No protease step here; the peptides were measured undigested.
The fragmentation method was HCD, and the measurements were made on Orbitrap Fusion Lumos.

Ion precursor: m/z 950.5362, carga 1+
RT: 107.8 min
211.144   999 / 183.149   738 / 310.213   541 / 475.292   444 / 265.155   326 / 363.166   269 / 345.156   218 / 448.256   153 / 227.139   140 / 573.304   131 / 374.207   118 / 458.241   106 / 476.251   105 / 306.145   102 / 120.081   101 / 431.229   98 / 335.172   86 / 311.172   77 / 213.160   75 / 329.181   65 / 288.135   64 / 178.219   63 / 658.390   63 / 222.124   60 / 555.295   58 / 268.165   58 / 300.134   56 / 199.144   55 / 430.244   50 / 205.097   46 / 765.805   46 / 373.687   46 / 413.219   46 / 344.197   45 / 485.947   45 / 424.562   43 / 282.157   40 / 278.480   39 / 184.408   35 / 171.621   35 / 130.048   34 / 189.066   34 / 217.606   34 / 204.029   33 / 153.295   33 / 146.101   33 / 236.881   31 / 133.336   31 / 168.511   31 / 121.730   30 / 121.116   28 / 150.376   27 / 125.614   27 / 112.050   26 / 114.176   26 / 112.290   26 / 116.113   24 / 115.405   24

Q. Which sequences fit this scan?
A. SAFGLPIVF - almost certain, 98%

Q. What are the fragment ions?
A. F immonium (120.08) | y2+ (265.16) | int. GLP (268.17) | b3+ (306.15) | int. PIV (310.21) | a4+ (335.17) | b4-H2O+ (345.16) | b4+ (363.17) | a5+ (448.26) | b5-H2O+ (458.24) | y4+ (475.29) | b5+ (476.25) | b6-H2O+ (555.30) | b6+ (573.30)

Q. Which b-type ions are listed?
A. b3, b4, b5 and b6.

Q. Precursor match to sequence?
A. +1.7 ppm, based on a calculated m/z of 950.5346.